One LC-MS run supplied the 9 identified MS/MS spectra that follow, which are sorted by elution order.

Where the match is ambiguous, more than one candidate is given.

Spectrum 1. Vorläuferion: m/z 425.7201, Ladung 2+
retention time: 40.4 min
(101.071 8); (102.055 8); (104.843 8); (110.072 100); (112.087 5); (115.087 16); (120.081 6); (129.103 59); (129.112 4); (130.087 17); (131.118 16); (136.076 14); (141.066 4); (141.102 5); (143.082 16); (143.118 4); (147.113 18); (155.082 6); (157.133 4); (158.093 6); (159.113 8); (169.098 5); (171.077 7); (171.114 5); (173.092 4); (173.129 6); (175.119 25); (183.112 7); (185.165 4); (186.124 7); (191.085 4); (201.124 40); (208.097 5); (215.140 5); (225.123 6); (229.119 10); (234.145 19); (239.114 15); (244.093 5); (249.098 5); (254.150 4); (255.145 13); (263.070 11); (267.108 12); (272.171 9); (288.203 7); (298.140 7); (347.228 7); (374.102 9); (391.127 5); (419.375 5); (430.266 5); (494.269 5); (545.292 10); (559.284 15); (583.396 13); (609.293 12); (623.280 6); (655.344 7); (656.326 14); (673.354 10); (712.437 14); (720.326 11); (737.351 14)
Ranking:
1. IQDM[Oxidation]LSK (confidence 90%)
Explained peaks:
- immonium Q, 101.071
- y1-H2O, 129.103
- y1-NH3, 130.087
- y1, 147.113
- b2-NH3, 225.123
- y2, 234.145
- y3, 347.228
- y4-CH4SO, 430.266
- y4, 494.269
- y5-CH4SO, 545.292
- y5, 609.293
- y6-CH4SO, 673.354
- y6-NH3, 720.326
- y6, 737.351

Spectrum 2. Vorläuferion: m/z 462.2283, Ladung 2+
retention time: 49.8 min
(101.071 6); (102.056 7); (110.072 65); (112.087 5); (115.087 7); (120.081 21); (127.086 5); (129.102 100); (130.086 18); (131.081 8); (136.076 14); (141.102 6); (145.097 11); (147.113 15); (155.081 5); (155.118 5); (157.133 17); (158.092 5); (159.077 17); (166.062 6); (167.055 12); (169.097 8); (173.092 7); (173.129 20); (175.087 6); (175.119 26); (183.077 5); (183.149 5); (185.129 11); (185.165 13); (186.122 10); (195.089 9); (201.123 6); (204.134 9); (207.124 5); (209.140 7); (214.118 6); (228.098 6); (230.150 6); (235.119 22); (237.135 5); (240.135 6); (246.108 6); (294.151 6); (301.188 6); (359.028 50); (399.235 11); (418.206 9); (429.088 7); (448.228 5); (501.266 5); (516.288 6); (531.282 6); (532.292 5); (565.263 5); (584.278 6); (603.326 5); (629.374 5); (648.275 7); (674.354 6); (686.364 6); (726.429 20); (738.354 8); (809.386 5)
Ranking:
1. TGSLGDVM[Oxidation]K (confidence 90%)
Explained peaks:
- y1-H2O, 129.102
- y1-NH3, 130.086
- a2, 131.081
- y1, 147.113
- b2, 159.077
- b3-H2O, 228.098
- y2-CH4SO, 230.150
- b3, 246.108
- y2, 294.151
- y5-CH4SO, 501.266
- y5, 565.263

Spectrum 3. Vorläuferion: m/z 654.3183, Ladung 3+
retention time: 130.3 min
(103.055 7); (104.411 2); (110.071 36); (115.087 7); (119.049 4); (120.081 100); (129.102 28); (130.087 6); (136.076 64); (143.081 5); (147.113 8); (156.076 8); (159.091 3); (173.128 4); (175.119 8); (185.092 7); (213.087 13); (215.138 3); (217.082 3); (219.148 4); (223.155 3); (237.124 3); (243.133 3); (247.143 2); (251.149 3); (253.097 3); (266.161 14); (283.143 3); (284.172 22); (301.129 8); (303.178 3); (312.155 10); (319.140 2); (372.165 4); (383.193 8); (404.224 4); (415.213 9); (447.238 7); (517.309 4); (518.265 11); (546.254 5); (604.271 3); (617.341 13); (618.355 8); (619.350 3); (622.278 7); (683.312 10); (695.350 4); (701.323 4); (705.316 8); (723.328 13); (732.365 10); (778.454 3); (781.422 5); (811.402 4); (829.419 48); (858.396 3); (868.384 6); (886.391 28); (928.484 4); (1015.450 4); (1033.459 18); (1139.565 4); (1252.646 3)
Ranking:
1. KSEGGYTYFVPDVAYHK (confidence 99%)
Explained peaks:
- immonium H, 110.071
- immonium F, 120.081
- y1-H2O, 129.102
- y1-NH3, 130.087
- immonium Y, 136.076
- y1, 147.113
- int(PD-CO), 185.092
- int(PD), 213.087
- int(SE), 217.082
- int(FV-CO), 219.148
- int(FV), 247.143
- y2-H2O, 266.161
- y2, 284.172
- int(YH), 301.129
- int(VPD), 312.155
- int(AYH), 372.165
- int(PDVA), 383.193
- y7^2, 415.213
- y3, 447.238
- y4, 518.265
- int(PDVAY), 546.254
- b6-H2O, 604.271
- y5, 617.341
- b6, 622.278
- int(PDVAYH), 683.312
- b7-H2O, 705.316
- b7, 723.328
- y6, 732.365
- y7-H2O, 811.402
- y7, 829.419
- a8, 858.396
- b8-H2O, 868.384
- b8, 886.391
- y8, 928.484
- b9-H2O, 1015.450
- b9, 1033.459
Further peaks fit a co-eluting peptide: AALESVHLDDKYTLTAGR (3+, m/z 654.01): b2 143.081, y1 175.119, y3 303.178, y4 404.224, y5 517.309, y6 618.355, y7 781.422, y10 1139.565, y11 1252.646

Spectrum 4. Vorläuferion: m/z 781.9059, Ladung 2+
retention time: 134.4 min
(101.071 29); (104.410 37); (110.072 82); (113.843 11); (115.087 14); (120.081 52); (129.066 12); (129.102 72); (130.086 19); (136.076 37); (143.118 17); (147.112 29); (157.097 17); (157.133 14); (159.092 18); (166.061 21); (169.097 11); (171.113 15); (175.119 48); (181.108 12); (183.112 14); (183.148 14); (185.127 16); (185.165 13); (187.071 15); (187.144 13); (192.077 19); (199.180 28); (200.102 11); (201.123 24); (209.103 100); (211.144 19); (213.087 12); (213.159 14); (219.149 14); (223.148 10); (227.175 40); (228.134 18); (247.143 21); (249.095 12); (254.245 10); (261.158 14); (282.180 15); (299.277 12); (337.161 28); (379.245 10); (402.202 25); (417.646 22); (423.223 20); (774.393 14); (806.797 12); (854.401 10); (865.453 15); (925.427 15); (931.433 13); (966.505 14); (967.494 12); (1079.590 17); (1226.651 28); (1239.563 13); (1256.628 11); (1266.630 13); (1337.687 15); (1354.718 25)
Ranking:
1. AHQFLTSTFGLQGR (confidence 90%)
Explained peaks:
- immonium Q, 101.071
- immonium H, 110.072
- immonium F, 120.081
- y1, 175.119
- a2, 181.108
- b2, 209.103
- b3, 337.161
- y8, 865.453
- y9, 966.505
- y10, 1079.590
- y11, 1226.651
- y12-NH3, 1337.687
- y12, 1354.718

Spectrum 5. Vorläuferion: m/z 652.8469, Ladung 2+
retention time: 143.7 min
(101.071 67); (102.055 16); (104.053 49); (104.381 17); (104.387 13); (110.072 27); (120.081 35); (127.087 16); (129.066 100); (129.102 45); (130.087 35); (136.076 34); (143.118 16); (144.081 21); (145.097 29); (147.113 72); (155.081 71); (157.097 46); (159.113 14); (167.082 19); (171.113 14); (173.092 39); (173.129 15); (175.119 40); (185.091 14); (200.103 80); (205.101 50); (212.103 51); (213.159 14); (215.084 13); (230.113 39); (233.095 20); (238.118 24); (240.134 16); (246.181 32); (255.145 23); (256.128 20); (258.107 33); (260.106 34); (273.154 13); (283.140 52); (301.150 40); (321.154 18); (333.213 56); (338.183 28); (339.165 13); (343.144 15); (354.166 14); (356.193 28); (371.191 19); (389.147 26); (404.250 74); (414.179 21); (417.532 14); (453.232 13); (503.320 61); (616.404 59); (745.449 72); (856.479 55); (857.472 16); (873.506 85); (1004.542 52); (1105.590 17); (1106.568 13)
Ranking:
1. AGATMQEIVASVK (confidence 99%)
Explained peaks:
- a2, 101.071
- immonium E, 102.055
- immonium M, 104.053
- b2, 129.066
- y1-H2O, 129.102
- y1-NH3, 130.087
- int(VA-CO), 143.118
- int(AT-CO), 145.097
- y1, 147.113
- int(AT-H2O), 155.081
- int(VA), 171.113
- int(AT), 173.092
- b3, 200.103
- int(TM-CO), 205.101
- int(GAT-H2O), 212.103
- int(IV), 213.159
- int(TM-H2O), 215.084
- int(GAT), 230.113
- int(TM), 233.095
- y2, 246.181
- int(QE), 258.107
- int(MQ), 260.106
- a4, 273.154
- b4-H2O, 283.140
- b4, 301.150
- y3, 333.213
- int(QEI), 371.191
- int(MQE), 389.147
- y4, 404.250
- b5-H2O, 414.179
- y5, 503.320
- y6, 616.404
- y7, 745.449
- y8-NH3, 856.479
- y8, 873.506
- y9, 1004.542
- y10, 1105.590

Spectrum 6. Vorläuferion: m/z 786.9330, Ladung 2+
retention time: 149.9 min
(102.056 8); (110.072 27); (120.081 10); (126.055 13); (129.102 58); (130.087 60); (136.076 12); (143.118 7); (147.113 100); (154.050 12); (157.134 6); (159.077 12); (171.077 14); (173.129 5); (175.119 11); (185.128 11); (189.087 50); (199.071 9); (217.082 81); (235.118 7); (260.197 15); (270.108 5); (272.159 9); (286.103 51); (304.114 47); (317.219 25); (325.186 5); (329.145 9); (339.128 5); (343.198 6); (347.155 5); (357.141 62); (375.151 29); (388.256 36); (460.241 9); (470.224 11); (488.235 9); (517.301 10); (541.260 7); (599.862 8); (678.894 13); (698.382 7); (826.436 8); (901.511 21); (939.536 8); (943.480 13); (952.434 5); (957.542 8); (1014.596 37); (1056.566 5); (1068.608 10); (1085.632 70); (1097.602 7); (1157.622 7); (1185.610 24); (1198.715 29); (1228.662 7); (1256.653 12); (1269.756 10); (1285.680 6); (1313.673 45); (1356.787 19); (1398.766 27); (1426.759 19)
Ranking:
1. SESALALDRIEAGIK (confidence 99%)
Explained peaks:
- immonium E, 102.056
- y1-H2O, 129.102
- y1-NH3, 130.087
- y1, 147.113
- int(AL-CO), 157.134
- int(SA), 159.077
- int(AL), 185.128
- a2, 189.087
- b2-H2O, 199.071
- b2, 217.082
- y2, 260.197
- int(SAL), 272.159
- b3-H2O, 286.103
- b3, 304.114
- y3, 317.219
- int(SALA), 343.198
- a4, 347.155
- b4-H2O, 357.141
- b4, 375.151
- y4, 388.256
- a5, 460.241
- b5-H2O, 470.224
- b5, 488.235
- y5, 517.301
- b6-H2O, 541.260
- y11^2, 599.862
- y13^2, 678.894
- y8, 901.511
- b9, 943.480
- y9, 1014.596
- b10, 1056.566
- y10-NH3, 1068.608
- y10, 1085.632
- a11, 1157.622
- b11, 1185.610
- y11, 1198.715
- a12, 1228.662
- b12, 1256.653
- y12, 1269.756
- a13, 1285.680
- b13, 1313.673
- y13, 1356.787
- a14, 1398.766
- b14, 1426.759

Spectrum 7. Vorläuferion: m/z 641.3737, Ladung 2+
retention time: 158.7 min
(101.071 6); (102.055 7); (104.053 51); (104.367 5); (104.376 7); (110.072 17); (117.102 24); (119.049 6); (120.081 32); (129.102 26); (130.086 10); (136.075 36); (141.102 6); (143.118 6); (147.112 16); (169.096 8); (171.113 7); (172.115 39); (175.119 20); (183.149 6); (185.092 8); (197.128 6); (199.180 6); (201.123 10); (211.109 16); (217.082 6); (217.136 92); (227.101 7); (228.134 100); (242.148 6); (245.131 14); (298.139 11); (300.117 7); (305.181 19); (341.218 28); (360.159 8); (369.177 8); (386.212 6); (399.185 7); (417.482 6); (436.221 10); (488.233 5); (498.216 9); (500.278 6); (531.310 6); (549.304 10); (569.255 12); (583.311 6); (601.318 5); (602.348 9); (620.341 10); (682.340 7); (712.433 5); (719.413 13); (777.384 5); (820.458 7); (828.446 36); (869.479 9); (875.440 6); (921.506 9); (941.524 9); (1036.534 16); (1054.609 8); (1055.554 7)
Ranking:
1. VQILPEAAEAIK (confidence 99%)
Explained peaks:
- immonium Q, 101.071
- immonium E, 102.055
- y1-H2O, 129.102
- y1-NH3, 130.086
- y1, 147.112
- b2-NH3, 211.109
- b2, 228.134
- int(PEA), 298.139
- b3, 341.218
- int(PEAA), 369.177
- int(PEAAE), 498.216
- y5, 531.310
- int(PEAAEA), 569.255
- y6, 602.348
- y8, 828.446
- y9, 941.524
- y10, 1054.609
Further peaks fit a co-eluting peptide: MLDTTVALMSAK (2+, m/z 640.83): b2 245.131, y3 305.181, b3 360.159, y4 436.221, y5 549.304, y6 620.341, y7 719.413, y8 820.458, y9 921.506, y10 1036.534

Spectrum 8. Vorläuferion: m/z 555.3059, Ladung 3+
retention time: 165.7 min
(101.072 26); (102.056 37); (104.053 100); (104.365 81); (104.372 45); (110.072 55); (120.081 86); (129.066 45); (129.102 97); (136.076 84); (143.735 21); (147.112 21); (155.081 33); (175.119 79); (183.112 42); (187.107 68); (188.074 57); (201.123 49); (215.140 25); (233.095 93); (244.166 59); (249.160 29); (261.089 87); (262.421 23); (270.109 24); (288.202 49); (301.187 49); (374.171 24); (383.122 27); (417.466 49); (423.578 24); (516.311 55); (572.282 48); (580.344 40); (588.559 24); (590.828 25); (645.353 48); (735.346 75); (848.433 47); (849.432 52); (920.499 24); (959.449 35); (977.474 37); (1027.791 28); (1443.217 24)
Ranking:
1. VPVGVQPGDAVEVEIR (confidence 90%)
Explained peaks:
- immonium Q, 101.072
- immonium E, 102.056
- y1, 175.119
- y2, 288.202
- y4, 516.311
- b6, 580.344
- y5, 645.353
- b9, 849.432

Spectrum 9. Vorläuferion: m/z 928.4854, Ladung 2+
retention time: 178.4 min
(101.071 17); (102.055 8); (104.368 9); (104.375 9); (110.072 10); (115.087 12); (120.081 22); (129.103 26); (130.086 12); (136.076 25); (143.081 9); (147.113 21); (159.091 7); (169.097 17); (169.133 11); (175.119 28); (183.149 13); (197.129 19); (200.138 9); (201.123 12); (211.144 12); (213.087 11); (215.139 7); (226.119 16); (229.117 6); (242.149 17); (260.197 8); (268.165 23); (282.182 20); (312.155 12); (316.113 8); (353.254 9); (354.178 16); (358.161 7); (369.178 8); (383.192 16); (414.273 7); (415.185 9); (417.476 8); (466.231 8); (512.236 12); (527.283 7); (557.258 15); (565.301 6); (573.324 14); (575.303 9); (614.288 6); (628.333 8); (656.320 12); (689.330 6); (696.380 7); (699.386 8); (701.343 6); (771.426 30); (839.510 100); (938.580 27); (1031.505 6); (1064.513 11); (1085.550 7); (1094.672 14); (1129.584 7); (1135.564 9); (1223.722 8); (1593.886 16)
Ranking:
1. LPAVM[Oxidation]QAC[Carbamidomethyl]VVPVADEIK (confidence 90%)
Explained peaks:
- immonium Q, 101.071
- immonium E, 102.055
- y1-H2O, 129.103
- y1-NH3, 130.086
- y1, 147.113
- a2, 183.149
- b2, 211.144
- y2, 260.197
- b3, 282.182
- y10^2, 565.301
- y5, 575.303
- y7, 771.426
- b10, 1085.550
- y10, 1129.584

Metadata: organism=Bordetella bronchiseptica. Conditions of this sample: material: cells; medium: Stainer-Scholte medium. Protease: trypsin. Acquisition was done on Q Exactive.